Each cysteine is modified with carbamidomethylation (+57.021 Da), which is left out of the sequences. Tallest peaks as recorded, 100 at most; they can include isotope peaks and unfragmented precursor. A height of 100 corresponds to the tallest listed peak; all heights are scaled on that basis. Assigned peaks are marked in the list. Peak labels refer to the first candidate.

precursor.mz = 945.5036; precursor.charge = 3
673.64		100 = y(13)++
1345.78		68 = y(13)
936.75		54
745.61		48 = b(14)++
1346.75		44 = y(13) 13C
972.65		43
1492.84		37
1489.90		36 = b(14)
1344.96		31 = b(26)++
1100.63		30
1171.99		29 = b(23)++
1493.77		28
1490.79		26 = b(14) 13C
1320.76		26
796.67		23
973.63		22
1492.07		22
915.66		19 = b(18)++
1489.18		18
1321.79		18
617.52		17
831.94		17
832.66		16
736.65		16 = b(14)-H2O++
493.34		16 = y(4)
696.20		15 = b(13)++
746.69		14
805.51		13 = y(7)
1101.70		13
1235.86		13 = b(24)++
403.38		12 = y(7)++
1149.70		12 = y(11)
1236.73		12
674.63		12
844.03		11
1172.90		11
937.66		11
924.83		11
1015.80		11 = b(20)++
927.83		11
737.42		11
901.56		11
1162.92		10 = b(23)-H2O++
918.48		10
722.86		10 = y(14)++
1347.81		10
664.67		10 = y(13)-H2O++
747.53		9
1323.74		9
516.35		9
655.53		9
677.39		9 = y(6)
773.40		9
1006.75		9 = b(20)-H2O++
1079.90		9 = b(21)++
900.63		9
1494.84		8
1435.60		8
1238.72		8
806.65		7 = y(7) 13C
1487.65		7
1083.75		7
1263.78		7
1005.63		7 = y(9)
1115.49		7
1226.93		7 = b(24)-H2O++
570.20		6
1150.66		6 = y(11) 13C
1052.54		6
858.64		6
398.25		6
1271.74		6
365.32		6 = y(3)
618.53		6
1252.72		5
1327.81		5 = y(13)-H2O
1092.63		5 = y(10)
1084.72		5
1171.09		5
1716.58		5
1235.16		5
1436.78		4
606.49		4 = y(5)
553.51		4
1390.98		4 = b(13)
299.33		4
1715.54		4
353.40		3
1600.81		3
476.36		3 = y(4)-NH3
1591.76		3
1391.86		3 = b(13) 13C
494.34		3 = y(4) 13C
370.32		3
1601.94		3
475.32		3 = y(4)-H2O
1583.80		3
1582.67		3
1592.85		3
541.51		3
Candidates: {"VLN[Deamidated]GLKETYNSLGVPVGSTVQAIQAM[Oxidation]K": "medium", "VLNGLKETYN[Deamidated]SLGVPVGSTVQAIQAM[Oxidation]K": "very low"}
Neutral mass: 2833.489 Da

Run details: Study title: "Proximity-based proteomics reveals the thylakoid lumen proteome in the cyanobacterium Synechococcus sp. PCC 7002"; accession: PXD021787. The study's record names Synechococcus sp. and Picosynechococcus sp. PCC 7002. Sample details: strain: PCC 7002; material: cells; medium: A+ medium, 37 °C, continuous light; treatment: biotin-phenol 2.5 mM 30 min then H2O2 10 mM 1 min (APEX2 labelling); extract: streptavidin enrichment of biotinylated proteins, on-bead trypsin digest. Peptides were generated by digestion with trypsin. Run on Q Exactive HF-X. Fragments were measured at unit resolution, so match them within 0.5 m/z.